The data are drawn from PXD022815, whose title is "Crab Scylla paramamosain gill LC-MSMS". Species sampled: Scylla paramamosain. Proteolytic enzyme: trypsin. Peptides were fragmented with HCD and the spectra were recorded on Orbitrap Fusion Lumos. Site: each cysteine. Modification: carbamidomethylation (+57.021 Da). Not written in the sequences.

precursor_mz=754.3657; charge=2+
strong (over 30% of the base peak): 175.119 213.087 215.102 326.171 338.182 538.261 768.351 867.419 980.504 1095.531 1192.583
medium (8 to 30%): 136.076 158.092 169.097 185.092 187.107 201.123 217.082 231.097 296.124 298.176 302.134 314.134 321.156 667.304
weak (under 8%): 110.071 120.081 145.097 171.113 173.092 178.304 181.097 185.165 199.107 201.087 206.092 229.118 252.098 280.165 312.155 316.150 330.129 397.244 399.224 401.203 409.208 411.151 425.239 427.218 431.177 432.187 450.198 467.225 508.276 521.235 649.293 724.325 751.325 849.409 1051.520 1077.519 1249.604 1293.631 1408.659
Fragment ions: y1 +R at 175.119, y2 +Y at 338.182, y3 +E at 467.225, y4 +A at 538.261, y5 +E at 667.304, y6 +T at 768.351, y7 +V at 867.419, y8 +I at 980.504, y9 +D at 1095.531, y10 +P at 1192.583, y11 +T at 1293.631, y12 +D at 1408.659, b2 +VD at 215.102, b3 +T at 316.150, y1-NH3 at 158.092, y2-NH3 at 321.156, y3-NH3 at 450.198, y4-NH3 at 521.235, y5-H2O at 649.293, y6-NH3 at 751.325, y7-H2O at 849.409, y9-H2O at 1077.519, a2 at 187.107, internal TP-CO at 171.113, internal EA-CO at 173.092, internal TP-H2O at 181.097, internal PD-CO at 185.092, internal TP at 199.107, internal EA at 201.087, internal VT at 201.123, internal PD at 213.087, internal DT at 217.082, internal DI at 229.118, internal TE at 231.097, internal DTP-H2O at 296.124, internal TEA at 302.134, internal DTP at 314.134, internal PDI at 326.171, internal EAE at 330.129, internal VTEA at 401.203, internal PDIV at 425.239, internal TPDI at 427.218, internal TEAE at 431.177, Imm-Y at 136.076
Plausible peptides: {"VDTPDIVTEAEYR": "99%"}
Mods: none | Chemical formula: C65H102N16O25 | Mass error: -2.2 ppm | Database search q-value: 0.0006 | Observed mass: 1506.717 Da | Order not shown by the fragments: none